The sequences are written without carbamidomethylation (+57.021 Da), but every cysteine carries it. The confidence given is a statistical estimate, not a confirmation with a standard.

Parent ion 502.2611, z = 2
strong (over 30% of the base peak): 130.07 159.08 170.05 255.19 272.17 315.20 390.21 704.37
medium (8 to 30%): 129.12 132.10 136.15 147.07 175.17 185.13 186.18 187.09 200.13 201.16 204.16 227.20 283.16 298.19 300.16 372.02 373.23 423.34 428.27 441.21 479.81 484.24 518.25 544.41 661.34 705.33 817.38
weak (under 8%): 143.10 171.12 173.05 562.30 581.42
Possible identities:
1) WLWQWGK: very strong, 99%
Modified residues: none | Elemental formula: C52H66N12O9 | Theoretical neutral mass: 1002.5076 Da | Bonds covered: 6 of 6 | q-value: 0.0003 | Order not shown by the fragments: none
Identified fragments:
y1-H2O: 129.12
y1-NH3: 130.07
y1: 147.07
y2-NH3: 187.09
y2: 204.16
a2: 272.17
b2: 300.16
y3: 390.21
y4: 518.25
y5: 704.37
y5 13C: 705.33
y6: 817.38

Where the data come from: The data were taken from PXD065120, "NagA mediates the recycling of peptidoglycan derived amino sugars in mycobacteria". The sample was obtained from Mycolicibacterium smegmatis. Experimental condition: material: whole cells; medium: Middlebrook 7H9; time: mid-exponential phase (OD600 0.8); genotype: nagA deletion mutant. Digestion of the proteins employed trypsin. What were the spectra measured on? Orbitrap Fusion. MS2 resolution: low (0.5 m/z tolerance).